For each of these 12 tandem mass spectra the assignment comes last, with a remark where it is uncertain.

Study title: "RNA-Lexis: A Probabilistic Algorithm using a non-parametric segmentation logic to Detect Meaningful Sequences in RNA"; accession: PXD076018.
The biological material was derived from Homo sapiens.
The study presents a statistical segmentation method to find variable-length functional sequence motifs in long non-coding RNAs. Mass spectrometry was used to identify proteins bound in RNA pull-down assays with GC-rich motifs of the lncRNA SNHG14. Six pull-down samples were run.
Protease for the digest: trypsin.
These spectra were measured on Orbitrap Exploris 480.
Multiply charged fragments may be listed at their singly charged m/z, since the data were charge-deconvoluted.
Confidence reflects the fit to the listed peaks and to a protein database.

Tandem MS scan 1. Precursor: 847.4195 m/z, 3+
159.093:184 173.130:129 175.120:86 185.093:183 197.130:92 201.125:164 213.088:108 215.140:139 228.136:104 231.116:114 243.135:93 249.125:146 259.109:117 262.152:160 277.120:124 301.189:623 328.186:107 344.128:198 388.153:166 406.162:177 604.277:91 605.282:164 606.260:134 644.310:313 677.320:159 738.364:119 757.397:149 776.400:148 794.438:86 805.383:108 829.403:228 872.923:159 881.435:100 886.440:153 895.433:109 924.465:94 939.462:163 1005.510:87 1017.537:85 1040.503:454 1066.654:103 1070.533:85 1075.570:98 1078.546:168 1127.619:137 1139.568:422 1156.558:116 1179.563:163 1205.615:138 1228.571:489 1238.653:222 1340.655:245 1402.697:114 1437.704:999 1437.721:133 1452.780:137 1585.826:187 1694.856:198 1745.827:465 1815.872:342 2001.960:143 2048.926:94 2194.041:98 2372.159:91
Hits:
- IREYFGEFGEIEAIELPMDPK(cam) | 35%
Explained peaks:
- y2, 301.19
- y5, 644.31
- y6, 757.40
- y7, 886.44
- b7, 895.43
- b10, 1228.57

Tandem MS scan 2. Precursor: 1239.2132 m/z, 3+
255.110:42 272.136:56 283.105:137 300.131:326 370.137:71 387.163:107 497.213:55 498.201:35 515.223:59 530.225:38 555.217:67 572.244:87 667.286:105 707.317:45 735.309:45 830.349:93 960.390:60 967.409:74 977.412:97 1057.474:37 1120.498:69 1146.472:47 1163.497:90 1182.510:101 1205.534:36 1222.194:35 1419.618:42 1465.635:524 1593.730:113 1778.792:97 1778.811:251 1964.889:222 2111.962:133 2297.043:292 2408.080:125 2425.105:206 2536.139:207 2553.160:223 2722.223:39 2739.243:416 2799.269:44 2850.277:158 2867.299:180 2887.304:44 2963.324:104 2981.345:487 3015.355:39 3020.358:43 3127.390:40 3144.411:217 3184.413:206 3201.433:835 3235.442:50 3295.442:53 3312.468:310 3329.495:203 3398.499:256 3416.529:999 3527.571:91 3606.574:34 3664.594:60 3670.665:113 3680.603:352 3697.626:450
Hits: no reliable match

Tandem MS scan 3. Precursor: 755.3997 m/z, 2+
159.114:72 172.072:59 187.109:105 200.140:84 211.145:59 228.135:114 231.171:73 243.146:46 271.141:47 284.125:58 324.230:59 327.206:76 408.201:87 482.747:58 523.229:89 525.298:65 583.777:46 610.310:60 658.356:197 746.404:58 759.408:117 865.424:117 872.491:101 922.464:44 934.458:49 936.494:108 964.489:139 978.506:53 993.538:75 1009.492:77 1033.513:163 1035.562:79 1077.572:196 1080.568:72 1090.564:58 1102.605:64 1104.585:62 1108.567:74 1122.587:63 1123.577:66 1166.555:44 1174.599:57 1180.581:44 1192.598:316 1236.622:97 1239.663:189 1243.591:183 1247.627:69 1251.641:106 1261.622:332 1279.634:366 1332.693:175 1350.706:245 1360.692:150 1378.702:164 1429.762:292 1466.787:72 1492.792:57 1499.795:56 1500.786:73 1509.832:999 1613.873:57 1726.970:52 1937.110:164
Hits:
- (carb)-GAVHDVKDVLDSVL | 65%
Explained peaks:
- y2, 231.17
- y10, 1102.61
- y11, 1239.66
- b2, 172.07
- b3, 271.14
- b4, 408.20
- b5, 523.23
- b8, 865.42
- b9, 964.49
- b9++, 482.75
- b10, 1077.57
- b11, 1192.60
- b12, 1279.63
- b13, 1378.70
- b11-H2O, 1174.60
- b12-H2O, 1261.62
- b13-H2O, 1360.69
- a3, 243.15
- a9, 936.49
- a12, 1251.64
- a13, 1350.71
- p-H2O++, 746.40

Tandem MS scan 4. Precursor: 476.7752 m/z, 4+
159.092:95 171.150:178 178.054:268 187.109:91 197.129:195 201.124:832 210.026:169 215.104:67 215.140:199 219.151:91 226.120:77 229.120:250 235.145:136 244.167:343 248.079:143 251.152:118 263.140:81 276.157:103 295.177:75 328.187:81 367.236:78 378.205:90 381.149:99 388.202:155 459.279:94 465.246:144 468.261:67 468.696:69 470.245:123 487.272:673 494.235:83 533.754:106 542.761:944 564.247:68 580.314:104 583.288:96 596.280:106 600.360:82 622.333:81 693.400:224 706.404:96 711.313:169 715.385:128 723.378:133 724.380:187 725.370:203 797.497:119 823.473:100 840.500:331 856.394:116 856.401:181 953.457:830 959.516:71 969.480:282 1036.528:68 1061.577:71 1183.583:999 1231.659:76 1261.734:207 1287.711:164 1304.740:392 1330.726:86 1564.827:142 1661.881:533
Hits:
- KQMVIDVLHPGK(carb)ATVPK | 25%
- KQMVIDVLHPGKATVPK(carb) | 10%
Explained peaks (first sequence):
- y2, 244.17
- y8, 840.50
- y12, 1304.74
- b3, 388.20
- b4, 487.27
- b5, 600.36
- b6, 715.39
- y8-NH3, 823.47
- y12-NH3, 1287.71
- b4-NH3, 470.25
- a4, 459.28

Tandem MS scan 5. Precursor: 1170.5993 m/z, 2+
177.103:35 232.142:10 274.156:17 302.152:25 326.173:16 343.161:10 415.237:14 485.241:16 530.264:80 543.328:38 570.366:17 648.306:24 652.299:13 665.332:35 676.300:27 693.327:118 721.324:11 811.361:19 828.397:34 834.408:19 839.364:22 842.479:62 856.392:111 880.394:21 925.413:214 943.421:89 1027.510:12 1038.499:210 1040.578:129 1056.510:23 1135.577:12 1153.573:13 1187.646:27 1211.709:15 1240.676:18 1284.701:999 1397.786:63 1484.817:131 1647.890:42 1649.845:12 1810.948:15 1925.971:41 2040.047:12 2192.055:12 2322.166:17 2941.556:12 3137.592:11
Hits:
- (cam)-FPLDYYSIPFPTPTTPLTGR | 50%
Explained peaks:
- y2, 232.14
- y5, 543.33
- y8, 842.48
- y10, 1040.58
- y11, 1187.65
- y12, 1284.70
- y13, 1397.79
- y14, 1484.82
- y15, 1647.89
- y16, 1810.95
- y17, 1925.97
- b2, 302.15
- b3, 415.24
- b4, 530.26
- b5, 693.33
- b6, 856.39
- b7, 943.42
- b8, 1056.51
- b9, 1153.57
- b7-H2O, 925.41
- b8-H2O, 1038.50
- a1, 177.10
- a2, 274.16
- a5, 665.33
- a6, 828.40
- int. PLD, 326.17
- int. PLDYY, 652.30

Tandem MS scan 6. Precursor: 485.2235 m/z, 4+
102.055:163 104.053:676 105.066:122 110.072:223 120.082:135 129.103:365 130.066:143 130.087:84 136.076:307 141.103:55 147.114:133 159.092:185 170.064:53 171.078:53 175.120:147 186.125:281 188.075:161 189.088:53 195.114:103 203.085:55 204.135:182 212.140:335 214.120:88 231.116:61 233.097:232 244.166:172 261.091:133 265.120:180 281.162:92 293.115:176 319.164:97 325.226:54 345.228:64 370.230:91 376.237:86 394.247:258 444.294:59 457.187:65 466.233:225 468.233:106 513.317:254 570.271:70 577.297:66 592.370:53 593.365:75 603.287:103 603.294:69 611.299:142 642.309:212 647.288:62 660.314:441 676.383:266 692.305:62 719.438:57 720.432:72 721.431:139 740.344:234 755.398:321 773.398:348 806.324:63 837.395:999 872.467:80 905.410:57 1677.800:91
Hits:
- MESTEKC(cam)EAVIGHFN(deam)GK | 99%
Mass error: -0.5 ppm
Explained peaks:
- y1, 147.11
- y2, 204.14
- y3, 319.16
- y4, 466.23
- y5, 603.29
- y6, 660.31
- y7, 773.40
- y8, 872.47
- y15, 1677.80
- b2, 261.09
- y1-H2O, 129.10
- y1-NH3, 130.09
- y2-H2O, 186.13
- a2, 233.10
- int. GHFN(deam), 457.19
- Imm-E, 102.06
- Imm-M, 104.05
- Imm-H, 110.07
- Imm-F, 120.08

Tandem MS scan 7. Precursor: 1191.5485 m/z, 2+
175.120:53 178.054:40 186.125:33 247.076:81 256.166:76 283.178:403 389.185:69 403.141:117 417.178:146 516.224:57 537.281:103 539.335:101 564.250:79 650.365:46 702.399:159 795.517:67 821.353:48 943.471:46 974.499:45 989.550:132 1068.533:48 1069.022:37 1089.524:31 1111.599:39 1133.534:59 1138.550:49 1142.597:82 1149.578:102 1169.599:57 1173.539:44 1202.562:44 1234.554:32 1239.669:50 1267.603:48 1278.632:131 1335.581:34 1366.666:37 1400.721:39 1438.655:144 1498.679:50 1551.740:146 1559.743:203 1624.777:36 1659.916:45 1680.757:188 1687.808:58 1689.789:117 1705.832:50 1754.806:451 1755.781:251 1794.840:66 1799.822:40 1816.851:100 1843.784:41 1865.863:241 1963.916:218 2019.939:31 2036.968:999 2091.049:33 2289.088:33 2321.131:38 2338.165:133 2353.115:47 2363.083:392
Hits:
- DMVPGKPMC(cam)VESFSDYPPLGR | 90%
- C(cam)NQIANELC(cam)EC(cam)PELLGSAFR via the M+1 peak | 5%
Mass error: -1.2 ppm
Termini: one end was not made by the enzyme
Explained peaks (first sequence):
- y1, 175.12
- y5, 539.34
- y6, 702.40
- y10, 1138.55
- y11, 1267.60
- y12, 1366.67
- y15, 1754.81
- y18, 2036.97
- y19++, 1068.53
- b2, 247.08
- b16, 1843.78
- y16-NH3, 1865.86
- y18-NH3, 2019.94
- int. PGK, 283.18

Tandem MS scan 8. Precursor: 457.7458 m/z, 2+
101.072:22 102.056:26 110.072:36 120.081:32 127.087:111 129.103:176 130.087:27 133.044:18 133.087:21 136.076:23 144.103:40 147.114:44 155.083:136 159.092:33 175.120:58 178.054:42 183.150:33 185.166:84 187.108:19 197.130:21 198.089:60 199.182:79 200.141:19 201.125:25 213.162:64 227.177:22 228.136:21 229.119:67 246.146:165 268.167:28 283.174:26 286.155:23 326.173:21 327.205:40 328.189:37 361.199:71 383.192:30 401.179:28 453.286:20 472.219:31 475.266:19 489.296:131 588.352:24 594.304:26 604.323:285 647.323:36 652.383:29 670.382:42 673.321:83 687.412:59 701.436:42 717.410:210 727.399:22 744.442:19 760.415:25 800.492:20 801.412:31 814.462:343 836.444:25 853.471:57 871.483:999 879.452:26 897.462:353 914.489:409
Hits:
- (carb)-GPLDKWR | 35%
Explained peaks:
- y1, 175.12
- y2, 361.20
- y3, 489.30
- y4, 604.32
- y5, 717.41
- y6, 814.46
- b2, 198.09
- p, 914.49
- int. PLD, 326.17
- Imm-W, 159.09

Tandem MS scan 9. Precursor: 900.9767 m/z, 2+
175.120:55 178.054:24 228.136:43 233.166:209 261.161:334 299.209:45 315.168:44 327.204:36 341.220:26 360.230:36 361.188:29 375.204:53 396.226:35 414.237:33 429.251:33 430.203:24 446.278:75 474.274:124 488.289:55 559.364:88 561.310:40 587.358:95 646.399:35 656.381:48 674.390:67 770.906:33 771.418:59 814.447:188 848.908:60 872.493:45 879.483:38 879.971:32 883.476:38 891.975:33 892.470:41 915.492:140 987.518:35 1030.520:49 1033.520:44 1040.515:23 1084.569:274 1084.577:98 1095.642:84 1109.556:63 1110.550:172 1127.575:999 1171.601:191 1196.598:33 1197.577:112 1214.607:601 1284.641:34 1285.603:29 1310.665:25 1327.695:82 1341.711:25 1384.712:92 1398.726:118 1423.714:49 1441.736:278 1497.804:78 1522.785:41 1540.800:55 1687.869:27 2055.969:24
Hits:
- IFVGGLSPDTPEEK(carb)IR | 90%
Mass error: -1.6 ppm
Explained peaks:
- y1, 175.12
- y6, 814.45
- y7, 915.49
- y8, 1030.52
- y9, 1127.58
- y10, 1214.61
- y11, 1327.70
- y12, 1384.71
- y13, 1441.74
- y14, 1540.80
- y14++, 770.91
- y15, 1687.87
- b2, 261.16
- b3, 360.23
- b5, 474.27
- b6, 587.36
- b7, 674.39
- b10, 987.52
- b11, 1084.57
- y9-H2O, 1109.56
- y9-NH3, 1110.55
- y10-H2O, 1196.60
- y10-NH3, 1197.58
- y11-NH3, 1310.67
- y13-H2O, 1423.71
- y14-H2O, 1522.79
- b7-H2O, 656.38
- a2, 233.17
- a5, 446.28
- a6, 559.36
- a7, 646.40
- p-H2O++, 891.98
- p-NH3++, 892.47
- int. GGL, 228.14
- int. GGLS, 315.17
- int. VGGL, 327.20
- int. FVGG, 361.19
- int. EK(carb)I-H2O, 396.23
- int. EK(carb)I, 414.24

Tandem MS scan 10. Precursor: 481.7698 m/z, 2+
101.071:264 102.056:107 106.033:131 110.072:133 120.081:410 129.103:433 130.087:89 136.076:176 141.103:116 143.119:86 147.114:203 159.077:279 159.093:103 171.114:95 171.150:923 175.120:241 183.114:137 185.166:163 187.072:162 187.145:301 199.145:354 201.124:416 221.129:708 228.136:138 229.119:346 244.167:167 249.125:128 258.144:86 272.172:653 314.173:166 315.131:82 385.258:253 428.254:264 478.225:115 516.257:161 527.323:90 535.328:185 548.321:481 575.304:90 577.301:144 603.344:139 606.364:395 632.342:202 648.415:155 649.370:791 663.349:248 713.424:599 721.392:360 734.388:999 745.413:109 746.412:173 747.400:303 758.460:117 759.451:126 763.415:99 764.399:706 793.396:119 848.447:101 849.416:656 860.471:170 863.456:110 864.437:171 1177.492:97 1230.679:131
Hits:
- VVDPFSK(carb)K | 90%
Mass error: +1.8 ppm
Explained peaks:
- y1, 147.11
- y5, 649.37
- y6, 764.40
- b2, 199.15
- b3, 314.17
- y1-H2O, 129.10
- y1-NH3, 130.09
- y5-NH3, 632.34
- a2, 171.15
- Imm-F, 120.08

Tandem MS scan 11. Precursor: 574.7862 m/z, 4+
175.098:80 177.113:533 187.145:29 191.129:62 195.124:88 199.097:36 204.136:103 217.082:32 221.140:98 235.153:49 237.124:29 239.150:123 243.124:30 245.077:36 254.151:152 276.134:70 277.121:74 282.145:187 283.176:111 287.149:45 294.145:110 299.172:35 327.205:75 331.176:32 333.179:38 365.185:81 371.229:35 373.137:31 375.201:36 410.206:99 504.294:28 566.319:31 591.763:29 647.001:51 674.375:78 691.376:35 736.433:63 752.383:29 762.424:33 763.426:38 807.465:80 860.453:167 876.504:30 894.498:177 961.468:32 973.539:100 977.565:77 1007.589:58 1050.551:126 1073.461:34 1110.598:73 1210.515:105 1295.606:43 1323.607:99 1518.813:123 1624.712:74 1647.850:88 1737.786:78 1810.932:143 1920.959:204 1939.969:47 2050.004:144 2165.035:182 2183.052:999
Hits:
- LN(deam)EQYEHASIHLWDLLEGK | 95%
Mass error: -0.6 ppm
Explained peaks:
- y2, 204.14
- y3, 333.18
- y6, 674.38
- y7, 860.45
- y8, 973.54
- y9, 1110.60
- y12++, 691.38
- y13, 1518.81
- y14, 1647.85
- y15, 1810.93
- y16+++, 647.00
- y18, 2183.05
- b9, 1073.46
- b11, 1323.61
- b14, 1737.79
- y16-H2O, 1920.96
- y16-NH3++, 961.47
- y17-H2O, 2050.00
- y18-H2O, 2165.04
- a11, 1295.61
- int. N(deam)E-CO, 217.08
- int. N(deam)E, 245.08
- int. N(deam)EQ, 373.14

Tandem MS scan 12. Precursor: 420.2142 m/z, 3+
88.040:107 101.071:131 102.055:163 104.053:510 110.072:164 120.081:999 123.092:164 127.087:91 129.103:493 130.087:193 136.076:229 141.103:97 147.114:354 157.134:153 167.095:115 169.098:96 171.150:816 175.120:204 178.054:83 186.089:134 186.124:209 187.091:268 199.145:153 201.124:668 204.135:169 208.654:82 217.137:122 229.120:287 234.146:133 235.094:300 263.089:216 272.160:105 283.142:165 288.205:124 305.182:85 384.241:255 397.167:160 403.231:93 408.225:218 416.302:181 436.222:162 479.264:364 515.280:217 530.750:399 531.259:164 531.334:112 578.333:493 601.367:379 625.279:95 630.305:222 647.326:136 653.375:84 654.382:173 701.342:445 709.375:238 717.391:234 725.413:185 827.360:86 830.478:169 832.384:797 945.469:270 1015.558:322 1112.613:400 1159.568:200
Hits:
- VVDLMAH(cam)MASK | 70%
Explained peaks:
- y1, 147.11
- y2, 234.15
- y3, 305.18
- y4, 436.22
- y5, 630.31
- y6, 701.34
- y7, 832.38
- y8, 945.47
- y9++, 530.75
- y10, 1159.57
- b2, 199.15
- y1-H2O, 129.10
- y1-NH3, 130.09
- a2, 171.15
- int. MAH(cam), 397.17
- Imm-D, 88.04
- Imm-M, 104.05
- Imm-H, 110.07